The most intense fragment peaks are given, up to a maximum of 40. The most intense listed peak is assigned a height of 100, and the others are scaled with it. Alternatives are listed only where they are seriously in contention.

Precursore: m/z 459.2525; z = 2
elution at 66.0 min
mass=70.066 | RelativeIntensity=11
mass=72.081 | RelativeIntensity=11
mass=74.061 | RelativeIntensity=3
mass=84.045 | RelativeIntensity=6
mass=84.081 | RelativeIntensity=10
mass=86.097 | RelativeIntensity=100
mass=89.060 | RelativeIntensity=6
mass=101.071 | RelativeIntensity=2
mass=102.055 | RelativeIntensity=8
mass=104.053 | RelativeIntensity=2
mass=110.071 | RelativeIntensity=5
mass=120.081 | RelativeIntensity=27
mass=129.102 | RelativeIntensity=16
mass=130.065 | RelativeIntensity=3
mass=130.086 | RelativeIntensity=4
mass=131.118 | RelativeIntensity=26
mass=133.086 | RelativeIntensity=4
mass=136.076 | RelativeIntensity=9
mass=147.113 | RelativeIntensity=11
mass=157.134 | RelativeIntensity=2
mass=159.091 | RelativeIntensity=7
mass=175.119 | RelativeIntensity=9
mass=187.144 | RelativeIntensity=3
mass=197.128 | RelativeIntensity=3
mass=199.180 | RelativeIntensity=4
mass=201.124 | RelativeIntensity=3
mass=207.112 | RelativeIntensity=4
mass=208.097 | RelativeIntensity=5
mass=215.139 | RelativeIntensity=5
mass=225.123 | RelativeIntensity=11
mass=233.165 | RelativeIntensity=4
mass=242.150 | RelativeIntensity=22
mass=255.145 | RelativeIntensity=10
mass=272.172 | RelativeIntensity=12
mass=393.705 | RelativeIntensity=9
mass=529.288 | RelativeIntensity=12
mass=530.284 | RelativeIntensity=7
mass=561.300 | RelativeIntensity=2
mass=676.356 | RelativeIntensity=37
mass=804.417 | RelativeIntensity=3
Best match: LQFAWPR (confident)
Error: -1.6 ppm | Bonds covered: 5 of 6 | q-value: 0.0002 | Neutral mass: 916.490 Da
Assigned peaks:
* 175.119 = y1 +R
* 272.172 = y2 +P
* 529.288 = y4 +AW
* 676.356 = y5 +F
* 804.417 = y6 +Q
* 242.150 = b2 +LQ
* 255.145 = y2-NH3
* 225.123 = b2-NH3
* 70.066 = imm P
* 84.045 = imm Q-NH3
* 86.097 = imm L/I
* 101.071 = imm Q
* 120.081 = imm F
* 159.091 = imm W

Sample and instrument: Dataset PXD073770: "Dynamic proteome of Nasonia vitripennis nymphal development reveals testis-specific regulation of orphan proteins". Origin (species): Nasonia vitripennis. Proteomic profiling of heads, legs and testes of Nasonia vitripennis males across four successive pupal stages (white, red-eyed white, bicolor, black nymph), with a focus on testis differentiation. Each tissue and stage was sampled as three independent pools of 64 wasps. Protease used: trypsin. Recorded on Q Exactive HF.